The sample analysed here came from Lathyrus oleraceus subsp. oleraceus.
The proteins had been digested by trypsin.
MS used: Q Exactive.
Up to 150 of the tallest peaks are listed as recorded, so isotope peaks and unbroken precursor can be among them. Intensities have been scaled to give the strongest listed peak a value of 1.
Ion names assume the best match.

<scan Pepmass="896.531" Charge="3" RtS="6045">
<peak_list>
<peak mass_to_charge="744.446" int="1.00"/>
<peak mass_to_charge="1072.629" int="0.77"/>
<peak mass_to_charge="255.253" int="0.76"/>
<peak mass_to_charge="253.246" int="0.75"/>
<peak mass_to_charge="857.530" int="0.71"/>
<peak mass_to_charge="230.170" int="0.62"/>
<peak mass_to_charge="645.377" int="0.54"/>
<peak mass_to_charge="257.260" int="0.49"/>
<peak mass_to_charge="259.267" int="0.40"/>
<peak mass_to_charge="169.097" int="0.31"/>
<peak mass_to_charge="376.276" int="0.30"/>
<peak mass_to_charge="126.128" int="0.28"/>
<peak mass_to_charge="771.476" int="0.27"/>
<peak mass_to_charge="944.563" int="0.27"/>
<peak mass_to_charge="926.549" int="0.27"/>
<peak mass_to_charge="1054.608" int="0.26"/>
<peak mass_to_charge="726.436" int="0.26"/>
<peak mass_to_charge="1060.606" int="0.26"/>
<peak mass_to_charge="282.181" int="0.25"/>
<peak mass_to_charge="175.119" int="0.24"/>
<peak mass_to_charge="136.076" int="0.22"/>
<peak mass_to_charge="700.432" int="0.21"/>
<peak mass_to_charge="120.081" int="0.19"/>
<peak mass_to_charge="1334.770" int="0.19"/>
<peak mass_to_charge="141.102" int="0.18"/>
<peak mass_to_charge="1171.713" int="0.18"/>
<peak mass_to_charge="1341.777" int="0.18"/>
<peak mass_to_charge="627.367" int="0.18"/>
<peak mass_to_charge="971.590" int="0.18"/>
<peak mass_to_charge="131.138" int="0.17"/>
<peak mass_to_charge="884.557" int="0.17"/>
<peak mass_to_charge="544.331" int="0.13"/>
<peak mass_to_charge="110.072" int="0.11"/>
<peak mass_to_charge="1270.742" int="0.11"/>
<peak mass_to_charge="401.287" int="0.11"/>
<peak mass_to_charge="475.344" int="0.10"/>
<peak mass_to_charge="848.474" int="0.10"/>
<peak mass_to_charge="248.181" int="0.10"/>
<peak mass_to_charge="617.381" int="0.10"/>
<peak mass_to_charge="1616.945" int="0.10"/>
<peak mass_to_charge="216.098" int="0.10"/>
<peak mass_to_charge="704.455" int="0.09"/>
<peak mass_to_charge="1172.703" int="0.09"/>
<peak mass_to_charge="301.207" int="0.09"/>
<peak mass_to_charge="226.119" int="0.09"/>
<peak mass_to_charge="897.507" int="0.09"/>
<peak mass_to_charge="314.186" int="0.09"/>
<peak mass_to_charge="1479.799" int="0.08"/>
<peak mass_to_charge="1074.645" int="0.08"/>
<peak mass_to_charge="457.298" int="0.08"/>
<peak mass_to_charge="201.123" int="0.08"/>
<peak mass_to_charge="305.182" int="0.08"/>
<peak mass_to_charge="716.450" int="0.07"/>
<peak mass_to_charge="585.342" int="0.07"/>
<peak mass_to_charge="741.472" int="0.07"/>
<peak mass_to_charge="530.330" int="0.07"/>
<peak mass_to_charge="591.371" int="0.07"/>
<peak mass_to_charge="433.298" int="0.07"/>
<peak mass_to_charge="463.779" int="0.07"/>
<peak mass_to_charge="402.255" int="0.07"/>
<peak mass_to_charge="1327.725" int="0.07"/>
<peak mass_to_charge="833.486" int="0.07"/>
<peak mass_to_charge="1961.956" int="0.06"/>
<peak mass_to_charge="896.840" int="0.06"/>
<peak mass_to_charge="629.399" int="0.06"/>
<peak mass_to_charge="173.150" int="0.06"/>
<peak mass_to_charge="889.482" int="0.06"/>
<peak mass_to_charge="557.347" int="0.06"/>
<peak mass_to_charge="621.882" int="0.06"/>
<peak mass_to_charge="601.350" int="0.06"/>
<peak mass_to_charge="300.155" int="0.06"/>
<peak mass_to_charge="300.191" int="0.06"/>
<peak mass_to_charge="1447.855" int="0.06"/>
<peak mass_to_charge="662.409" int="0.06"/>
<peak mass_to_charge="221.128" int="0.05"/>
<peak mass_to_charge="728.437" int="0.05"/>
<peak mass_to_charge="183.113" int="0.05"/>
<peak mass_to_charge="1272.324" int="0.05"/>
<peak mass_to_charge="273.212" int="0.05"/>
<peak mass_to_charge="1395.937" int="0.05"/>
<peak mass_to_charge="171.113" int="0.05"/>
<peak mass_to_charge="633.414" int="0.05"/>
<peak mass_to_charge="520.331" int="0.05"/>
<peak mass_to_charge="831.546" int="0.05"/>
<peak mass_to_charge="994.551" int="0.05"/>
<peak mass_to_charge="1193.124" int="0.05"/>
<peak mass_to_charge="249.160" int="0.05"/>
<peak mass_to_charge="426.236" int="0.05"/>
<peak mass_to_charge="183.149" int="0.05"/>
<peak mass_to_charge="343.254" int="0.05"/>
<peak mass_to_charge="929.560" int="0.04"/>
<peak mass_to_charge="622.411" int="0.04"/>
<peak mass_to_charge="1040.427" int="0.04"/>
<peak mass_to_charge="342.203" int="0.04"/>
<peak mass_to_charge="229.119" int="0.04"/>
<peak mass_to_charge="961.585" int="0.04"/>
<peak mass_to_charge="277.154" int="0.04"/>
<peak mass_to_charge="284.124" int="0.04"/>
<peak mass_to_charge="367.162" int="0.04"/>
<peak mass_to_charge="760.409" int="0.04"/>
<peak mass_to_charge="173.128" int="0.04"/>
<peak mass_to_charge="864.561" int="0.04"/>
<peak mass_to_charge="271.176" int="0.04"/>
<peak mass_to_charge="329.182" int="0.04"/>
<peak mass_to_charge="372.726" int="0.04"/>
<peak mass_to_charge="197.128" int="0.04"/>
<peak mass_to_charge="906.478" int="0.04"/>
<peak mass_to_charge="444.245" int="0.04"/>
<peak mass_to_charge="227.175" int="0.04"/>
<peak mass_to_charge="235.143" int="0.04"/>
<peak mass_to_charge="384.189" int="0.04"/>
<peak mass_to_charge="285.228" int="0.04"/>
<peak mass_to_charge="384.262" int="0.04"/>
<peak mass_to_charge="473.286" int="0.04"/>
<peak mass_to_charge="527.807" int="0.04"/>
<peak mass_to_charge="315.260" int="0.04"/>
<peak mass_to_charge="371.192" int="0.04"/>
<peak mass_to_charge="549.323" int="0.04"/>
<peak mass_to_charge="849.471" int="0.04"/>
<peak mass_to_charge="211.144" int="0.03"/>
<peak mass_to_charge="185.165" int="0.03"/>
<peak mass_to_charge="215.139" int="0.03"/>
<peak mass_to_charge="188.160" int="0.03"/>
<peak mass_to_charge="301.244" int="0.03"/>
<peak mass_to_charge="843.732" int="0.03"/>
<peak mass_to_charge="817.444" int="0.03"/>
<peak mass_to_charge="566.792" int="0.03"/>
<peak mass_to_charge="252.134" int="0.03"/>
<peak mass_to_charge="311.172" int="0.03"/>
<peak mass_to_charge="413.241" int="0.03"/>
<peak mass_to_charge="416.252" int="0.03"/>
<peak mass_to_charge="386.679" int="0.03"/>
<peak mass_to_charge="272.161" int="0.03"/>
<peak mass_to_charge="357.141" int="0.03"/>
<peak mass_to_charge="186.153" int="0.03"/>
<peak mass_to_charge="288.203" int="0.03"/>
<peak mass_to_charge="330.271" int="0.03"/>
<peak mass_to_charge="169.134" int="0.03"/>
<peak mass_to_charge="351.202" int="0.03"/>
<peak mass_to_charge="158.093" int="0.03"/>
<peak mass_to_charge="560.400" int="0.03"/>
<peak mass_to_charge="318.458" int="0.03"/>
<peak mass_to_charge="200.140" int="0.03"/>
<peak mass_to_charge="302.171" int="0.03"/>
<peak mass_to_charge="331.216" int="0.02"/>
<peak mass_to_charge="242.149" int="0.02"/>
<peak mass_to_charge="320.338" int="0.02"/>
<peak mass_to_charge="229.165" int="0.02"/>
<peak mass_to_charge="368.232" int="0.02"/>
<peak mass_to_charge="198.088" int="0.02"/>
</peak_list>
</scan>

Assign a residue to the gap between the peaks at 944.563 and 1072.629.
That is a gap of 128.066, so it matches glutamine (Q) (residue mass 128.059).

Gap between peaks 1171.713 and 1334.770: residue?
Between the peaks lies a gap of 163.057, matching tyrosine (Y), for which the residue mass is 163.063.

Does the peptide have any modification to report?
Yes: a TMT 6/10/11-plex tag on the N-terminus.

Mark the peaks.
175.119 y1 +R | 288.203 y2 +L | 401.287 y3 +L | 530.330 y4 +E | 629.399 y5 +V | 700.432 y6 +A | 771.476 y7 +A | 884.557 y8 +L | 971.590 y9 +S | 1171.713 y11 +VT | 1334.770 y12 +Y | 1447.855 y13 +L | 343.254 b1 +(tmt)-L | 457.298 b2 +N | 544.331 b3 +S | 645.377 b4 +T | 744.446 b5 +V | 857.530 b6 +I | 944.563 b7 +S | 1072.629 b8 +Q | 158.093 y1-NH3 | 271.176 y2-NH3 | 384.262 y3-NH3 | 627.367 b4-H2O | 726.436 b5-H2O | 926.549 b7-H2O | 1054.608 b8-H2O | 315.260 a1 | 617.381 a4 | 716.450 a5 | 141.102 internal PA-CO | 169.097 internal PA | 171.113 internal AV | 173.128 internal TV-CO | 183.113 internal TV-H2O | 198.088 internal SQ-H2O | 201.123 internal TV | 216.098 internal SQ | 226.119 internal QP | 227.175 internal LL | 229.119 internal VE | 242.149 internal AAV | 249.160 internal LY-CO | 272.161 internal SLA | 277.154 internal LY | 282.181 internal PAL | 300.155 internal AVE | 300.191 internal VIS | 302.171 internal TSL | 311.172 internal ISQ-H2O | 329.182 internal ISQ | 342.203 internal VEL | 371.192 internal AAVE | 384.189 internal SQPA | 413.241 internal AVEL | 426.236 internal ISQP | 136.076 immonium Y | 230.170 tag ion | 126.128 reporter | 131.138 reporter

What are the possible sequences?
{"(tmt)-LNSTVISQPALYVTSLAAVELLR": "very likely"}

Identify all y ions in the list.
y1, y2, y3, y4, y5, y6, y7, y8, y9, y11, y12 and y13.

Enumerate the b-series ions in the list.
b1, b2, b3, b4, b5, b6, b7 and b8.